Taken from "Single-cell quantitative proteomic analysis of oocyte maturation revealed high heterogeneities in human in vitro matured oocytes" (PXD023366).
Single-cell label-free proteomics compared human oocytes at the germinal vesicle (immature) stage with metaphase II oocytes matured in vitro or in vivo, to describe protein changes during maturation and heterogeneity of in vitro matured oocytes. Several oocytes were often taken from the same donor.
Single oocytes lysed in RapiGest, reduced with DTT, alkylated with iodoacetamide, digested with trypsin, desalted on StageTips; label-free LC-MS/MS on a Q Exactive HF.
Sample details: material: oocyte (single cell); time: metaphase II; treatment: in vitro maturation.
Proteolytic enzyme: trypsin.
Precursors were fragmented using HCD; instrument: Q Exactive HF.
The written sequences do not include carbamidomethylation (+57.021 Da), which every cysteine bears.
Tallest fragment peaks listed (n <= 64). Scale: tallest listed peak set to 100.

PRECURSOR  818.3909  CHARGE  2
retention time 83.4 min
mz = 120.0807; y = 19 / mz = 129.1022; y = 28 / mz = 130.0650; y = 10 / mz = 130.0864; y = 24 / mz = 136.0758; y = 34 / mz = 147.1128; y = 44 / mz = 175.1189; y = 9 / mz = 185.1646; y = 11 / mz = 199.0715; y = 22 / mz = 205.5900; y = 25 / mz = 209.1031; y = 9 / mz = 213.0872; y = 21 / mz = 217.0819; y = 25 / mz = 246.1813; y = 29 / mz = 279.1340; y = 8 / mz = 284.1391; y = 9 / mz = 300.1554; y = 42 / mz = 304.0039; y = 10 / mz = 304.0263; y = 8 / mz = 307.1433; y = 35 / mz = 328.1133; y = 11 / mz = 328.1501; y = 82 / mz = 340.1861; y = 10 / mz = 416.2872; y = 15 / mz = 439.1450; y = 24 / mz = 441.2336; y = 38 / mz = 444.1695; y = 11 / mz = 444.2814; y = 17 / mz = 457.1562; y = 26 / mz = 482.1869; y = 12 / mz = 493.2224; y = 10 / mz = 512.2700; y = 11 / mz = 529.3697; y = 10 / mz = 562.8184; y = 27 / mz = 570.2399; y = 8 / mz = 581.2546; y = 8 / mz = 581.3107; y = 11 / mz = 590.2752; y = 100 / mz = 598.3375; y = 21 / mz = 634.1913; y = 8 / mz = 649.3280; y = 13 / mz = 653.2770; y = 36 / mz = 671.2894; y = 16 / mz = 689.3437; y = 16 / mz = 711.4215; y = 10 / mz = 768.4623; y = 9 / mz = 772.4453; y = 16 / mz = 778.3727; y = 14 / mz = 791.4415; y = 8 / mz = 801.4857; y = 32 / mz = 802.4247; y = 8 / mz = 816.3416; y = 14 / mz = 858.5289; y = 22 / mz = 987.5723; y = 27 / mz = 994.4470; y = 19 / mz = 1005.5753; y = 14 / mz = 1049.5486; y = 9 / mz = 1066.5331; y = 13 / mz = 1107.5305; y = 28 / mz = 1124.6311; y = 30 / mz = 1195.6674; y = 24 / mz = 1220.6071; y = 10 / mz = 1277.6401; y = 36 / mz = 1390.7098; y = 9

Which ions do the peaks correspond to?
147.1128 (y1) | 307.1433 (y2) | 493.2224 (y3) | 590.2752 (y4) | 689.3437 (y5) | 802.4247 (y6) | 1066.5331 (y8) | 328.1133 (b3) | 457.1562 (b4) | 570.2399 (b5) | 671.2894 (b6) | 129.1022 (y1-H2O) | 130.0864 (y1-NH3) | 581.3107 (y9-H2O++) | 439.1450 (b4-H2O) | 653.2770 (b6-H2O) | 816.3416 (b7-H2O) | 213.0872 (a2) | 444.1695 (internal PWC) | 136.0758 (Y immonium)

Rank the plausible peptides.
1) (-17.03)-QESEITYLVPWCK, 99%

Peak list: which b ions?
b3, b4, b5 and b6.

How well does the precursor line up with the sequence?
The deviation from the calculated m/z of 818.3898 is +1.3 ppm.

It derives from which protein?
Protein NipSnap homolog 3A (NIPSNAP3A, Q9UFN0), residues 124 to 136.